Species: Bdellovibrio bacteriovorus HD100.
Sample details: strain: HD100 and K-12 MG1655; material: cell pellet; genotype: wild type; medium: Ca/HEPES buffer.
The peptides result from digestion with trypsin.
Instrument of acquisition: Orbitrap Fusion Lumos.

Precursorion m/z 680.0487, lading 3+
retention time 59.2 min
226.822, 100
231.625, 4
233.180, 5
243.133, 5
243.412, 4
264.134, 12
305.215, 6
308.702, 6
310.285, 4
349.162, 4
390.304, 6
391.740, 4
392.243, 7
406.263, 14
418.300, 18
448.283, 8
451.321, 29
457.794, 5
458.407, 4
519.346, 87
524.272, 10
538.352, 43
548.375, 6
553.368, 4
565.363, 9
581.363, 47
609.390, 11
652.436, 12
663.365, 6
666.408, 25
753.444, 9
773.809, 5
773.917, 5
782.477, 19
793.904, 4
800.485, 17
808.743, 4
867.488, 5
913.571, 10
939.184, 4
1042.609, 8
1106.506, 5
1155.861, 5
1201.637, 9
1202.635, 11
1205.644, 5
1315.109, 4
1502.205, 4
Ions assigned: 519.346 b2; 538.352 y2; 451.321 y1; 666.408 y4; 782.477 b5-18; 800.485 b5; 406.263 b1; 609.390 y3; 913.571 b6; 524.272 PPSLE internal; 753.444 y5; 1042.609 b7; 305.215 whole tag; 867.488 y6; 243.133 LE internal
Assignment: [+304.2071]-TLPPSLEENSGASK[+304.2071] (almost certain)
Mods: a TMTpro tag on the N-terminus and a TMTpro tag on K14
Elemental formula: C76[13C]14H150N18[15N]4O30
Calculated mass: 2037.1239 Da
Precursor error: +0.2 ppm
Bonds covered: 11 of 13
Protein's organism: Bdellovibrio bacteriovorus
Measured neutral mass: 2037.124 Da
Order not fixed by the main ion series: P3-S5